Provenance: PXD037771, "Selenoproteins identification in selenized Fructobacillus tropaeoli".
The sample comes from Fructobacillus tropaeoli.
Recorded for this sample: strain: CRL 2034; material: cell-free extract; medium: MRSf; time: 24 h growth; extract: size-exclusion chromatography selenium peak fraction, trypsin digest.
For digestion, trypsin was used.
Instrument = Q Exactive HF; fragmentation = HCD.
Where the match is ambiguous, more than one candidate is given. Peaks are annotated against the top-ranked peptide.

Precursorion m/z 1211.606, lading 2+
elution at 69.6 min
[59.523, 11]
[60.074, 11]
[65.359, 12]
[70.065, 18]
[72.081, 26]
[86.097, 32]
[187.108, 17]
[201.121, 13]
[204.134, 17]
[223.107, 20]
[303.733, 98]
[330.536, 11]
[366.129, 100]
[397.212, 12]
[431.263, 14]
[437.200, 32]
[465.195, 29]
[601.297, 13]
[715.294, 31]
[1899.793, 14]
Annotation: 204.134 is y2+; 431.263 is y4+; 366.129 is b3+; 465.195 is b4+; 187.108 is y2-NH3+; 223.107 is a2+; 437.200 is a4+; 201.121 is int(TV); 70.065 is immonium P; 72.081 is immonium V; 86.097 is immonium L/I
Shortlist:
#1 SYDVLPPLLENYEETVEVQGK (60%)